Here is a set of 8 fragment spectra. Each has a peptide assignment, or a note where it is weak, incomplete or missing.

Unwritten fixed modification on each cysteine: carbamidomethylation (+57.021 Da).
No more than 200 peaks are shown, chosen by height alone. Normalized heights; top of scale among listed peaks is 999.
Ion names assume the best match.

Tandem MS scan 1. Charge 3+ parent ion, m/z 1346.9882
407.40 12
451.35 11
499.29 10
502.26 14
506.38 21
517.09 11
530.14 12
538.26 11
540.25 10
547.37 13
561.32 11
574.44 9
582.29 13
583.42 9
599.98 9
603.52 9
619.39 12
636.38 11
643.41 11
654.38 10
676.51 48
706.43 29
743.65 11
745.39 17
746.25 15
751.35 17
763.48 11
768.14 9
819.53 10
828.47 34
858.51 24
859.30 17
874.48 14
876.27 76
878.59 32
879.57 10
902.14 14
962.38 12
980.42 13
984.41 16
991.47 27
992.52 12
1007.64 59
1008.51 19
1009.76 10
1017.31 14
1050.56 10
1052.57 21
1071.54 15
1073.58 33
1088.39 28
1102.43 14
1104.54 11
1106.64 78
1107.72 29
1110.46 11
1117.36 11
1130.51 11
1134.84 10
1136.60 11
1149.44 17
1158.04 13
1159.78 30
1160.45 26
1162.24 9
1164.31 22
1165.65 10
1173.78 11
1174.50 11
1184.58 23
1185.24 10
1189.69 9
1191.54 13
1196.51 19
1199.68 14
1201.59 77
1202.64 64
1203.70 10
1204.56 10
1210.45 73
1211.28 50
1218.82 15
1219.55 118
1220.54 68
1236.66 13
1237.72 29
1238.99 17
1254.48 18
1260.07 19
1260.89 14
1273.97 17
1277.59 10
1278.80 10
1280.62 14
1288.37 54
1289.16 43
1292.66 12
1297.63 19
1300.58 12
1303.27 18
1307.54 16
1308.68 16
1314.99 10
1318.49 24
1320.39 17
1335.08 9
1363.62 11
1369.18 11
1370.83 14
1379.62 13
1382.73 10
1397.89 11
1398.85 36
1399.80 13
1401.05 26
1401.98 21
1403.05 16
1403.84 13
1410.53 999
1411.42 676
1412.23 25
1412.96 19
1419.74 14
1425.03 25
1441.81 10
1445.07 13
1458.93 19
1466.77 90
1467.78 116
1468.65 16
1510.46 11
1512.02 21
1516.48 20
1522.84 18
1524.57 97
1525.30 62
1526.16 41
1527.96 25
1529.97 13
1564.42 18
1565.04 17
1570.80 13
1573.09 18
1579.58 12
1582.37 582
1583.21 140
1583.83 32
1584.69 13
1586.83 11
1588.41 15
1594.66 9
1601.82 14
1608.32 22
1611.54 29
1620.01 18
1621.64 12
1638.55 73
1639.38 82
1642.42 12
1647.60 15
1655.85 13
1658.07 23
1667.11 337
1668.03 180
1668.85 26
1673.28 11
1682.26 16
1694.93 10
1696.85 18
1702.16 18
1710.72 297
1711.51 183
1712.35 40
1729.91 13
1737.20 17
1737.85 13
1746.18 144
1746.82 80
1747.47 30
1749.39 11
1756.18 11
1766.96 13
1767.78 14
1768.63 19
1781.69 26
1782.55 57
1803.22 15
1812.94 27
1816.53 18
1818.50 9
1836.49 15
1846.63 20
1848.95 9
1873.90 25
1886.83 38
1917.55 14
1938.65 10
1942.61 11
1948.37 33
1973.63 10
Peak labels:
y4	506.38
y6	676.51
y8	878.59
y9	1007.64
y12	1398.85
y13	1527.96
y14^2	828.47
y20^2	1159.78
y21^2	1210.45
y23^2	1288.37
y25^2	1410.53
y27^2	1524.57
y29^2	1638.55
y30^2	1667.11
y32^2	1746.18
y33^2	1781.69
b7	706.43
b9	876.27
b10	991.47
b12	1219.55
b9-18	858.51
b27^2 or y26^2	1466.77
y31^2 or b32^2	1710.72
y8 iso1	879.57
b10 iso1	992.52
y9 iso1	1008.51
b12 iso1	1220.54
y12 iso1	1399.80
Match: AFEEAASGIDDIPFGVTSEADLFKEYEVESDGIVLFK isolated at M+1 (90%)
Modified residues: none | Explained intensity: 37%

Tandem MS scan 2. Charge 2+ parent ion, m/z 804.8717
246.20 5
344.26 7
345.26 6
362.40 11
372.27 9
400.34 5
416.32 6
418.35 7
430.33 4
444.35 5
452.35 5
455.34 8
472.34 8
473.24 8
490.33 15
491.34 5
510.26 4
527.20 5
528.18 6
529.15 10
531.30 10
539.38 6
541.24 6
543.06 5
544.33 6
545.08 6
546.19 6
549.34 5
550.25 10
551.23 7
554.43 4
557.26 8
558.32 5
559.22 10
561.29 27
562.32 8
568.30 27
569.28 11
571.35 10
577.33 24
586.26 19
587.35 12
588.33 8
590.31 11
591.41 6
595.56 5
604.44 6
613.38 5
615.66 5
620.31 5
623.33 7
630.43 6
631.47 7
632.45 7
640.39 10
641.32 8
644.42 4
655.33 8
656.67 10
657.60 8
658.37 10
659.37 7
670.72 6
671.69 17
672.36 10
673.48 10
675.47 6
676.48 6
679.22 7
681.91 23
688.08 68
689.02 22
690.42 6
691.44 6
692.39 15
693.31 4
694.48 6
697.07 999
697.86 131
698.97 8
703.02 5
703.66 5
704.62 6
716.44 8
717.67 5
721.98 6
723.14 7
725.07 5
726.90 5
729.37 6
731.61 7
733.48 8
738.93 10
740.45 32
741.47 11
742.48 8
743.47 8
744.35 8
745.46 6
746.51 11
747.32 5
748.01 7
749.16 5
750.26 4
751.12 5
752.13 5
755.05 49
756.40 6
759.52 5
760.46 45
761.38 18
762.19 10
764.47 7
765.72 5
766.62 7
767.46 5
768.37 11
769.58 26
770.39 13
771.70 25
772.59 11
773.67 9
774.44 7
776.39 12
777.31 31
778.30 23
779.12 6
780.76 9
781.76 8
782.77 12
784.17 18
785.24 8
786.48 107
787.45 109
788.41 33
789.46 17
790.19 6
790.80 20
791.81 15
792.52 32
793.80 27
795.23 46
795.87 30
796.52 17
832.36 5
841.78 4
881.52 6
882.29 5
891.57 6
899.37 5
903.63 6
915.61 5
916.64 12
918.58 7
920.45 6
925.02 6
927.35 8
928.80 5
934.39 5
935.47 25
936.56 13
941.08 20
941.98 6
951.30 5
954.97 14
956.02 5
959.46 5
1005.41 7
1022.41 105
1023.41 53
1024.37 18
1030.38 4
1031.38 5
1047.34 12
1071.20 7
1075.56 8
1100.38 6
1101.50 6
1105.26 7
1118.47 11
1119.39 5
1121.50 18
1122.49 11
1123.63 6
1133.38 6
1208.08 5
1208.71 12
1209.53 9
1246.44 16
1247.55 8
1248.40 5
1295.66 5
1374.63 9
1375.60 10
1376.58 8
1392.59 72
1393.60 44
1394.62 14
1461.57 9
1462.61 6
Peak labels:
y5	561.29
y8	935.47
y9	1022.41
y13	1392.59
y13^2	697.07
b6-18	568.30
precursor-18^2	795.23
y5 iso1	562.32
b6-18 iso1	569.28
y8 iso1	936.56
y9 iso1	1023.41
y13 iso1	1393.60
Match: SQPSSVSENMAQQSK isolated at M+1 (90%)
Modified residues: none | Explained intensity: 40%

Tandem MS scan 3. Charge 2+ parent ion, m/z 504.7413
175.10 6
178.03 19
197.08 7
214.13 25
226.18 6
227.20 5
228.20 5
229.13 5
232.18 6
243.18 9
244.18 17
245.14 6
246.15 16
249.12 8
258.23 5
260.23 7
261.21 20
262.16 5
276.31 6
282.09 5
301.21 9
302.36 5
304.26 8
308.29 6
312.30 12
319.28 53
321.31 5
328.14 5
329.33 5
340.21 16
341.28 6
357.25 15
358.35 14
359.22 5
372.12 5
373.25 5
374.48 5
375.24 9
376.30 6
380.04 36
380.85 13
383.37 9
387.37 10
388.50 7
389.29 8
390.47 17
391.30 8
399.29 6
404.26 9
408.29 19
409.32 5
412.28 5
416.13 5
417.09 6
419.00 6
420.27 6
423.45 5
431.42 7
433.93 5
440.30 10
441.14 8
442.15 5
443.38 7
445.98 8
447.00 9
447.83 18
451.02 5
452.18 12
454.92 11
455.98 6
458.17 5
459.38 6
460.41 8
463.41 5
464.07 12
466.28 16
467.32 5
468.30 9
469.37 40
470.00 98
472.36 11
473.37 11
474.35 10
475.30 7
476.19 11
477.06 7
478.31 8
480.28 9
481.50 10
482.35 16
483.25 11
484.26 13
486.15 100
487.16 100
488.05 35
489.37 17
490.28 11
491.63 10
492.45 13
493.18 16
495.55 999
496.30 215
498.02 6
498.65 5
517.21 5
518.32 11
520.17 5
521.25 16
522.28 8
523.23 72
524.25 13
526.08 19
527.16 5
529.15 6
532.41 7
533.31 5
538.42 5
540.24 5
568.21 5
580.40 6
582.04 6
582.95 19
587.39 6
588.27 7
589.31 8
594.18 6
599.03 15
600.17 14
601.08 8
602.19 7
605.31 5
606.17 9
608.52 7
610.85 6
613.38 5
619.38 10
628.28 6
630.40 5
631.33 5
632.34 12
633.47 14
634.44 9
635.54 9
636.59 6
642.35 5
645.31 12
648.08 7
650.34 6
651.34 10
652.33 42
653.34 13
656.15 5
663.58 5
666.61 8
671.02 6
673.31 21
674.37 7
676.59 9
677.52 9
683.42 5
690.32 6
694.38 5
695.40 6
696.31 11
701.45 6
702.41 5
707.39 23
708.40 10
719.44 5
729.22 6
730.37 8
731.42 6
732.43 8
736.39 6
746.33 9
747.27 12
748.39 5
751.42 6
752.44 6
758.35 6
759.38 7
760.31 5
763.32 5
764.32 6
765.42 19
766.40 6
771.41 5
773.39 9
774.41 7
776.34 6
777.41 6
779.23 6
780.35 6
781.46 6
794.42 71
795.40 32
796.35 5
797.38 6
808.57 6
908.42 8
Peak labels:
y3	319.28
y5	523.23
y6	652.33
b4	486.15
y2-18	214.13
b4-17	469.37
b6-17	673.31
precursor-18^2	495.55
y5 iso1	524.25
y6 iso1	653.34
b6-17 iso1	674.37
Match: QDIEGFSGR (90%)
Modified residues: none | Error: +0.8 ppm | Explained intensity: 40%

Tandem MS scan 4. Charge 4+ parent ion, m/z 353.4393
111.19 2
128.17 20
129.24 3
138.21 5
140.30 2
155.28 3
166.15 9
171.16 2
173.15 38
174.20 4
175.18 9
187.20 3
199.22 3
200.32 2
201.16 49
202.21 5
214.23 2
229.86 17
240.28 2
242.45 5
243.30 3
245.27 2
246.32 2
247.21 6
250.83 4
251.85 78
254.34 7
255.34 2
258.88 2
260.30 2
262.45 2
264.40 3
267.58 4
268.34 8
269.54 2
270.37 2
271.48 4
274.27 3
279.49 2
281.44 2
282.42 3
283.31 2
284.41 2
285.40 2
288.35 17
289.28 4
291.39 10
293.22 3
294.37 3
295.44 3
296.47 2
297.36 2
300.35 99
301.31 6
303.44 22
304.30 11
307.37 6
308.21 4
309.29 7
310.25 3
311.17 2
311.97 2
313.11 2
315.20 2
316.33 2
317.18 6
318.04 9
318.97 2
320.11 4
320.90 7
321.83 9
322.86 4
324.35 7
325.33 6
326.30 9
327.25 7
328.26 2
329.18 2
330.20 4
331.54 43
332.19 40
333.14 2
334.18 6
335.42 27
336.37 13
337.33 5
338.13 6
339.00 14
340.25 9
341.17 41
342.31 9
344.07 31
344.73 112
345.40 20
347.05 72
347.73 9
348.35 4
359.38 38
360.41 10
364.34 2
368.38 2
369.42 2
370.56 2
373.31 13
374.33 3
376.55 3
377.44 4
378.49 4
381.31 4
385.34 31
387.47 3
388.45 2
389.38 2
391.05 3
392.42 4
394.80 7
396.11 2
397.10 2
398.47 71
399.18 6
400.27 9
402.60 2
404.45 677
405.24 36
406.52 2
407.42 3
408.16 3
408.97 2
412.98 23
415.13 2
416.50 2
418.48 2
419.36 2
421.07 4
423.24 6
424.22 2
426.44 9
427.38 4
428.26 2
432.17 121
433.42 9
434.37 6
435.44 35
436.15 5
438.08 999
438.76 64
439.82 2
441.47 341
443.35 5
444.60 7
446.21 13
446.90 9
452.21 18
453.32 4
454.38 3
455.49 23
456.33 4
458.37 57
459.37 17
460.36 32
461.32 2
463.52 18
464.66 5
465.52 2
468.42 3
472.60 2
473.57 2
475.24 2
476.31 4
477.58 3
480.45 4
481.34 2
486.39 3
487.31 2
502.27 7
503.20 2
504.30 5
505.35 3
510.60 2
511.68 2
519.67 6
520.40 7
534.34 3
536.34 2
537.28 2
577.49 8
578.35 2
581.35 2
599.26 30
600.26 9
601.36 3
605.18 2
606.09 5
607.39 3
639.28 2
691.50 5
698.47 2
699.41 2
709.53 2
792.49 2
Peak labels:
y4^2	251.85
y9^3	347.05
y10^3	385.34
y11^3	404.45
y12^3	438.08
b2	201.16
b9^2	455.49
y12-18^3	432.17
a2	173.15
Match: VTGDLTGKHPTER (80%) / something unlisted (20%)

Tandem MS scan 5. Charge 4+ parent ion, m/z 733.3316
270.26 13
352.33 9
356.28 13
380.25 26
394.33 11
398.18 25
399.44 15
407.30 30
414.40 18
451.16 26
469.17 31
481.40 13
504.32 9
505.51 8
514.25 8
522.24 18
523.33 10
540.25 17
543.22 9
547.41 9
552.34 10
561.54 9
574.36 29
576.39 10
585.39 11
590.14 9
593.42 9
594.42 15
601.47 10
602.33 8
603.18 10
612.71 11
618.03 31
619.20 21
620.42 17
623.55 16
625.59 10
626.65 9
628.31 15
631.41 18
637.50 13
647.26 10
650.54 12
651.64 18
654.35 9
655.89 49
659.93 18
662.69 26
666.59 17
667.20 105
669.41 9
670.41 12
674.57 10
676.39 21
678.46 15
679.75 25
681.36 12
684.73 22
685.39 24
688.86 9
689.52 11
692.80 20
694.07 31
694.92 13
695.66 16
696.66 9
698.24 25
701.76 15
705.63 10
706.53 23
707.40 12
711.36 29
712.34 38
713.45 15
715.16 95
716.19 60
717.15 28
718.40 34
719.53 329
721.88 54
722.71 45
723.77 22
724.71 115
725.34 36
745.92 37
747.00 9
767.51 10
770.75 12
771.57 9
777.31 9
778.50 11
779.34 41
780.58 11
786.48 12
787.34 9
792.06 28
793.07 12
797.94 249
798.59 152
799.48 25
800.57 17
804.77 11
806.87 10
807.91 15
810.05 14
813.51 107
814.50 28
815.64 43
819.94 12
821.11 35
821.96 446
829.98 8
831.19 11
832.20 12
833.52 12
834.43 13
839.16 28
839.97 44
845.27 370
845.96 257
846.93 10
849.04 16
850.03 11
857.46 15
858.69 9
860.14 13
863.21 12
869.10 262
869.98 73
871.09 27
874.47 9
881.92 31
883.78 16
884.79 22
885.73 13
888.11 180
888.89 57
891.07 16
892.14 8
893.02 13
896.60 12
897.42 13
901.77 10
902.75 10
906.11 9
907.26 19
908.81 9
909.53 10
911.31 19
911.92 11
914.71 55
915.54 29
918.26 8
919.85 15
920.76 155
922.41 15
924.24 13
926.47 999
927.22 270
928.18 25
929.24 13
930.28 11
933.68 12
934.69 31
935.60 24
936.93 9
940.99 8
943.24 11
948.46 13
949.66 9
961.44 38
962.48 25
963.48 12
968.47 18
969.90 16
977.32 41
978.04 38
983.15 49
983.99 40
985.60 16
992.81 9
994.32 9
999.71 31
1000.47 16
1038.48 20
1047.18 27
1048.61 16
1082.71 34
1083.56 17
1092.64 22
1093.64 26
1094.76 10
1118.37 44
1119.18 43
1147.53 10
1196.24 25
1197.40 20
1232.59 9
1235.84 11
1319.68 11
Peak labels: nothing assigned
Match: not identified

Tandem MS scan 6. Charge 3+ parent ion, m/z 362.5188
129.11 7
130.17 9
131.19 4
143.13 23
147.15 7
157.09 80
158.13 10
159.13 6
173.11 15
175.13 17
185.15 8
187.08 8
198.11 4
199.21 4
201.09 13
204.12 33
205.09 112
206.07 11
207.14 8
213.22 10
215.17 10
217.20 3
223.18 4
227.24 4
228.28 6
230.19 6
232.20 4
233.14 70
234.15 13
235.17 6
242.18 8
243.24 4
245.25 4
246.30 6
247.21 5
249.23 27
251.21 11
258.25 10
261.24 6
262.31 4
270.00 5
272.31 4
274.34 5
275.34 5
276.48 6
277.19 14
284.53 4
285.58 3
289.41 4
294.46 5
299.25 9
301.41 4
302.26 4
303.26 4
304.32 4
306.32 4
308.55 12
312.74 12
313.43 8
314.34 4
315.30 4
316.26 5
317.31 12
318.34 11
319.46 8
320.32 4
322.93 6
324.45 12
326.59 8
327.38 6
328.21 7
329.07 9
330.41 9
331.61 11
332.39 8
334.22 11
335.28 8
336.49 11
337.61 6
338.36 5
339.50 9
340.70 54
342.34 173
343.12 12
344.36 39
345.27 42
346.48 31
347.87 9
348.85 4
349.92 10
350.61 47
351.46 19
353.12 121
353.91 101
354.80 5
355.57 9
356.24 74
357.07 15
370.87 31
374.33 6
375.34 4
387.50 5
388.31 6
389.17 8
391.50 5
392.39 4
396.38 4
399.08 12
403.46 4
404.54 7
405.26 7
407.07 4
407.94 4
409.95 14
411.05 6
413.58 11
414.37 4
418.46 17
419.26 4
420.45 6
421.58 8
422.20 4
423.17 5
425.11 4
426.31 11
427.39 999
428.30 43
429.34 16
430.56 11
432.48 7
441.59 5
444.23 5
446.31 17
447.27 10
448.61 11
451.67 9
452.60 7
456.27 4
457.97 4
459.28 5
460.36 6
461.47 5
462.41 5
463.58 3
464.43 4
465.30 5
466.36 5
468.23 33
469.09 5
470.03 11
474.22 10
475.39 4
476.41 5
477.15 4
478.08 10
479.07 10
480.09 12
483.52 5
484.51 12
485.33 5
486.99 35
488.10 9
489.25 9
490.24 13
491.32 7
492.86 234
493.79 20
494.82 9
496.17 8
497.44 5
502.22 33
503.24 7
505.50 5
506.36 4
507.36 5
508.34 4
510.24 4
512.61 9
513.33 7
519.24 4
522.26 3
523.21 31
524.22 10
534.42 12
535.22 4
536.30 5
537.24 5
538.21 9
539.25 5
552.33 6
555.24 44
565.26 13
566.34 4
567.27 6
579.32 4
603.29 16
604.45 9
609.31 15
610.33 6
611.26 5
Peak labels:
y3	345.27
y6^2	370.87
b7^2	427.39
y1-18	157.09
Match: VMDFTFLGR (40%) / something unlisted (60%)

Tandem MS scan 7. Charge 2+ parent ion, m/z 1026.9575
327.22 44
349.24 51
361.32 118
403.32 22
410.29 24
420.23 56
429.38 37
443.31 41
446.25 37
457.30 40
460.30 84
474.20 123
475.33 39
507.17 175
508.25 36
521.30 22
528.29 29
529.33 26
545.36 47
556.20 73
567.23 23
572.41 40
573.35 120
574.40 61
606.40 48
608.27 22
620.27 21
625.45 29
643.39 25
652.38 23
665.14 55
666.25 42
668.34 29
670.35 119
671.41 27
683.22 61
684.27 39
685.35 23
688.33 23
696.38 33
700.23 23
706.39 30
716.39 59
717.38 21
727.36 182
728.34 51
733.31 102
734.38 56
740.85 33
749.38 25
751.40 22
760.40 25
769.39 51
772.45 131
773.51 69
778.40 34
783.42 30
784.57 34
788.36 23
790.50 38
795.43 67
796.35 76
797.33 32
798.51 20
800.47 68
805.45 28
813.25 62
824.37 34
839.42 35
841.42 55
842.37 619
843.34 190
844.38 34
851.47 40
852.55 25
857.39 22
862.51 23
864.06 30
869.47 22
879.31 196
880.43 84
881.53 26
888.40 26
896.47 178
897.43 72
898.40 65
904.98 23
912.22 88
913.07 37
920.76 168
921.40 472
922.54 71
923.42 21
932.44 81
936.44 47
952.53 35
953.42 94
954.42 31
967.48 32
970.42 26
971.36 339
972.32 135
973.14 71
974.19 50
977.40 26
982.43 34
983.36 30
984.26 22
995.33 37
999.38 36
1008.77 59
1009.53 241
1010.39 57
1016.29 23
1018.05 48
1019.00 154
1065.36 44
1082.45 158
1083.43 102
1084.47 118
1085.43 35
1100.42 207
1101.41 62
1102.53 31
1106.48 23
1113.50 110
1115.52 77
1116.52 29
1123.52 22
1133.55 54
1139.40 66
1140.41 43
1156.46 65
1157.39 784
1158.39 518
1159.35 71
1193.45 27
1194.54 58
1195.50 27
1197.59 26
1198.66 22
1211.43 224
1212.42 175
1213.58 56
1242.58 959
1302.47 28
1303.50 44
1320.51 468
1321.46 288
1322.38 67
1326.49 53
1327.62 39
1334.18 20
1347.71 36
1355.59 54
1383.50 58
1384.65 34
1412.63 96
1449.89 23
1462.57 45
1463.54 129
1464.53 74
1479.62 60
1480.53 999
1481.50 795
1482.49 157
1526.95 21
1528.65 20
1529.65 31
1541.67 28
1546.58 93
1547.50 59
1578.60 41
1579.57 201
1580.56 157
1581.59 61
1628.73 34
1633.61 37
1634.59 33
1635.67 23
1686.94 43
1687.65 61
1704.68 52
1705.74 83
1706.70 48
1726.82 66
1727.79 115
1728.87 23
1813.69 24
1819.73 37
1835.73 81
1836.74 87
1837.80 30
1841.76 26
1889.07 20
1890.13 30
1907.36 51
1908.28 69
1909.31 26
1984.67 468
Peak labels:
y3	349.24
y4	420.23
y5	507.17
y6	670.35
y7	727.36
y8	841.42
y9	970.42
y11	1156.46
y13	1479.62
y14	1578.60
y16^2	920.76
b3	327.22
b4	474.20
b5	573.35
b6	733.31
b7	896.47
b8	953.42
b9	1082.45
b10	1211.43
y8-17	824.37
b4-17	457.30
b5-17	556.20
b6-17	716.39
b7-17	879.31
b8-17	936.44
b10-18	1193.45
b10-17	1194.54
b13-17	1528.65
a4	446.25
a5	545.36
b4 iso1	475.33
y5 iso1	508.25
b5 iso1	574.40
y6 iso1	671.41
b6-17 iso1	717.38
y7 iso1	728.34
b6 iso1	734.38
b7-17 iso1	880.43
b7 iso1	897.43
b8 iso1	954.42
b9 iso1	1083.43
b10-17 iso1	1195.50
b10 iso1	1212.42
Match: VINFVCYGEENGYSAMAK isolated at M+1 (90%)
Modified residues: only the fixed ones | Explained intensity: 19%

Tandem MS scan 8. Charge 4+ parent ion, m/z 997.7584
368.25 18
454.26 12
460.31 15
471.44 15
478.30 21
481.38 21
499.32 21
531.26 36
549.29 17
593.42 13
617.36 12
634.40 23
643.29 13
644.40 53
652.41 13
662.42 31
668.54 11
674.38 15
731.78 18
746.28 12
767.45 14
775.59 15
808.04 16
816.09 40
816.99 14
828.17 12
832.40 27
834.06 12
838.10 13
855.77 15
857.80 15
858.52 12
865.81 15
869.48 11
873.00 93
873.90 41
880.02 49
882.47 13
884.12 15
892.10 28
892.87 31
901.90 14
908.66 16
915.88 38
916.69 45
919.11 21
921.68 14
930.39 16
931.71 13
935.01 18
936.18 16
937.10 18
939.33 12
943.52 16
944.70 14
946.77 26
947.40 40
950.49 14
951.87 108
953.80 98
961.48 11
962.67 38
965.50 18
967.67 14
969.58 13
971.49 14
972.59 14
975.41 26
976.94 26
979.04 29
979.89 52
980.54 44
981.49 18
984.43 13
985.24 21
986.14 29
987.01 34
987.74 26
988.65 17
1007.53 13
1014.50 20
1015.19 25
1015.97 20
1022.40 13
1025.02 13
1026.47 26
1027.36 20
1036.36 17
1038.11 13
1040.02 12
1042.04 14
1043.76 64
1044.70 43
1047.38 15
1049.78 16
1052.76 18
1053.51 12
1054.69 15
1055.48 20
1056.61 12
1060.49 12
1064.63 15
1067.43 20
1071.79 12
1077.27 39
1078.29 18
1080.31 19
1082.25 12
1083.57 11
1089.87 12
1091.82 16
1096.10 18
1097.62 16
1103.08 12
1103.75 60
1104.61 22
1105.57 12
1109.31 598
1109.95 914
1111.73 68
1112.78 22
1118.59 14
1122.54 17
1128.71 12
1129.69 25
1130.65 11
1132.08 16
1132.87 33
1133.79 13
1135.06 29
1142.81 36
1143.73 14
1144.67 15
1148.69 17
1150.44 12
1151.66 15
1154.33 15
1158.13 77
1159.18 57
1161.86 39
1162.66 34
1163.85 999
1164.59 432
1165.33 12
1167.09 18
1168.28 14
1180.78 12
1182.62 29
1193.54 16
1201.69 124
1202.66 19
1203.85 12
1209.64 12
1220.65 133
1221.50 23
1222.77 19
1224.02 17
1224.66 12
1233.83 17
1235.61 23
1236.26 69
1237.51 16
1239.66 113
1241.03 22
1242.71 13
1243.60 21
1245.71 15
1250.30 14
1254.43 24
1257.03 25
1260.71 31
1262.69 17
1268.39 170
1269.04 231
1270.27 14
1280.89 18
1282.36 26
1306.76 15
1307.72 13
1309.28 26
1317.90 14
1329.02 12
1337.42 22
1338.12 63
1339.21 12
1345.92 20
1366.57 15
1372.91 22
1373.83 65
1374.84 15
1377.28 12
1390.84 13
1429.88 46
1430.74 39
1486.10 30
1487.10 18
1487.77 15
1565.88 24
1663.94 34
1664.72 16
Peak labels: nothing assigned
Match: no confident match

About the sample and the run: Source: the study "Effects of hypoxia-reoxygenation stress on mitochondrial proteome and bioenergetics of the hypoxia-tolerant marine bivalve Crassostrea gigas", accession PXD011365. The origin of the sample is Magallana gigas. Protease: trypsin. Fragment tolerance: 0.5 m/z.